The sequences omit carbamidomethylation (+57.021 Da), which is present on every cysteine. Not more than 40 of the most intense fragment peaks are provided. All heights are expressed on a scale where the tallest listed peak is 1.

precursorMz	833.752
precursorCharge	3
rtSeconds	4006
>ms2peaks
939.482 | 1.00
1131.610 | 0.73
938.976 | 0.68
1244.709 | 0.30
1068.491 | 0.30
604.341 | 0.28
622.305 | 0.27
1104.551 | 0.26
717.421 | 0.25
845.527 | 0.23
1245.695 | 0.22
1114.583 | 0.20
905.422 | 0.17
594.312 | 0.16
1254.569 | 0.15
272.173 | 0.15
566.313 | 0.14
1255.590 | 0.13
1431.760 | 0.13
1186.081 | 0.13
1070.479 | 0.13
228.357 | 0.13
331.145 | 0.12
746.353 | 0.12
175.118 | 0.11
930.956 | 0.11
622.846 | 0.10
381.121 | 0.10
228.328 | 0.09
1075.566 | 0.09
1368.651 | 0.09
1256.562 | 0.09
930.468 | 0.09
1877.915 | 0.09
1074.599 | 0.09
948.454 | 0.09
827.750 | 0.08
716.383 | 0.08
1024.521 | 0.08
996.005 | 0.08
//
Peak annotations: no ion series assigned
What it could be: unknown
Measured neutral mass: 2498.234 Da

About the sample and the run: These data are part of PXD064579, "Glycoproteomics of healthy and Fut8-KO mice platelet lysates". The sample comes from Mus musculus. Sample conditions: material: platelet lysate; extract: HILIC glycopeptide enrichment of tryptic peptides. Digestion enzyme: trypsin. These are HCD spectra acquired on Orbitrap Exploris 480.